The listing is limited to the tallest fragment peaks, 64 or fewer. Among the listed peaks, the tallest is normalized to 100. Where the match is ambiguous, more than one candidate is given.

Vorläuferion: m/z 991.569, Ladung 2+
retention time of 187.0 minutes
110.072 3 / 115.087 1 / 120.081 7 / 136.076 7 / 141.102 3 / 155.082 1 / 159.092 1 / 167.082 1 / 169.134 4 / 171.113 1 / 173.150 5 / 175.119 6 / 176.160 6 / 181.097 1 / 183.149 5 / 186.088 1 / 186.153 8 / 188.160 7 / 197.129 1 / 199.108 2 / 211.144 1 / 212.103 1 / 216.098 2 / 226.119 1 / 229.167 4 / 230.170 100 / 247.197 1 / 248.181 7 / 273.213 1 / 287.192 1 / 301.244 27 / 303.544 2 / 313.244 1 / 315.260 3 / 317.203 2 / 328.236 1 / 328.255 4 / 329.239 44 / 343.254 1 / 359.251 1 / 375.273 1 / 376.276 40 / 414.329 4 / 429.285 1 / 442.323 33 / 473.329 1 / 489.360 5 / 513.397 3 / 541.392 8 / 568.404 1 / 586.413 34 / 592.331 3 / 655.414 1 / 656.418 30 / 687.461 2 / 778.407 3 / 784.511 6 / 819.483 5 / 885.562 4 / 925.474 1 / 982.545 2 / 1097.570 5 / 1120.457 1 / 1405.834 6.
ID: (tmt)-VLVDYYDTPTPLK(tmt) (confidence 0.99)
Modifications: a TMT 6/10/11-plex tag on the N-terminus and a TMT 6/10/11-plex tag on K13
Elemental formula: C88[13C]8H150N16[15N]2O26
Calculated mass: 1981.1178 Da
Matched intensity: 77%
Cleavages seen: 12 of 12
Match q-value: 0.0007
Neutral mass: 1981.123 Da
Stretches of unproven order: none
Assignments: Imm-Y = 136.076, TP-CO internal = 171.113, TP-H2O internal = 181.097, PL-CO internal = 183.149, TP internal = 199.108, PL internal = 211.144, cleaved tag = 230.170, a1 = 301.244, b1 = 329.239, y1-NH3 = 359.251, y1 = 376.276, a2 = 414.329, b2 = 442.323, y2 = 489.360, a3 = 513.397, b3 = 541.392, y3-H2O = 568.404, y3 = 586.413, b4 = 656.418, y4 = 687.461, y5 = 784.511, b5 = 819.483, y6 = 885.562, b6 = 982.545, b7 = 1097.570

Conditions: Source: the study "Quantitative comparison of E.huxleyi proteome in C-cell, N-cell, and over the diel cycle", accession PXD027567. Source organism: Emiliania huxleyi. Quantitative TMT proteomics of whole-cell Emiliania huxleyi proteome over a 24 hour light/dark cycle, and comparing calcifying C-cells with non-calcifying N-cells. The design samples time points across the diel cycle. Proteins were subjected to digestion with trypsin. The mass spectrometer used was Q Exactive HF, with HCD as the fragmentation method.